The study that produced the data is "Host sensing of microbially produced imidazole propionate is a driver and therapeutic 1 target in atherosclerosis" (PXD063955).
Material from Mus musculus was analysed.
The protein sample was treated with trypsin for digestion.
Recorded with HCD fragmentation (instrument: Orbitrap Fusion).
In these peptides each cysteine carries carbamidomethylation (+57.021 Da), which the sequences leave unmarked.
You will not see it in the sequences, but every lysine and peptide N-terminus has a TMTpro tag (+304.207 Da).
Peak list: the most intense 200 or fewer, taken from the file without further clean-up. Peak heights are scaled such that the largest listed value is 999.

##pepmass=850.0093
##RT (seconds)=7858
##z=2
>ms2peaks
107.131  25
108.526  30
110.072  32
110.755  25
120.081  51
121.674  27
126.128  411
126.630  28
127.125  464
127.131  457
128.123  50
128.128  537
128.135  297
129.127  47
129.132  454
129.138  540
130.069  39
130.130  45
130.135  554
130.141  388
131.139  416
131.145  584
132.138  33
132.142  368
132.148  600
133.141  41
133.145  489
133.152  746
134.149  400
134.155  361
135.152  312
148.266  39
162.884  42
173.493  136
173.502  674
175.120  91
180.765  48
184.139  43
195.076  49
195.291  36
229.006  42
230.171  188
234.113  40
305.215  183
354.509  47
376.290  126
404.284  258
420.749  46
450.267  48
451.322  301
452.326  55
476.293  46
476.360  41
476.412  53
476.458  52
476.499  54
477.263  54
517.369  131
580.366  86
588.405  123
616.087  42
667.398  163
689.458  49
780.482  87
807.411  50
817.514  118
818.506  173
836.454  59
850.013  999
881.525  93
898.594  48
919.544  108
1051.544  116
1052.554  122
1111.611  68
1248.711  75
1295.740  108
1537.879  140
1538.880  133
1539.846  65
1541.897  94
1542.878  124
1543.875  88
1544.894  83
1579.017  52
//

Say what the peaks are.
precursor++ (850.013) | reporter ion (133.152) | reporter ion (132.148) | reporter ion (131.145) | reporter ion (130.135) | reporter ion (129.138) | reporter ion (128.128) | reporter ion (133.145) | reporter ion (127.125) | reporter ion (127.131) | reporter ion (129.132) | reporter ion (131.139) | reporter ion (126.128) | reporter ion (134.149) | reporter ion (130.141) | reporter ion (132.142) | reporter ion (134.155) | reporter ion (135.152) | y1 (451.322) | reporter ion (128.135) | b1 (404.284) | tag ion (305.215) | b5 (818.506) | y3 (667.398) | b2 (517.369) | a1 (376.290) | b3 (588.405) | b6 (919.544) | y9 (1295.740) | y5 (881.525) | y4 (780.482) | y2 (580.366) | b9 (1248.711) | y7 (1111.611) | y1 iso1 (452.326) | reporter ion (128.123) | b4 (689.458) | reporter ion (129.127) | reporter ion (130.130) | reporter ion (133.141) | reporter ion (132.138)

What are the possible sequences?
VLATETLSEK (confident)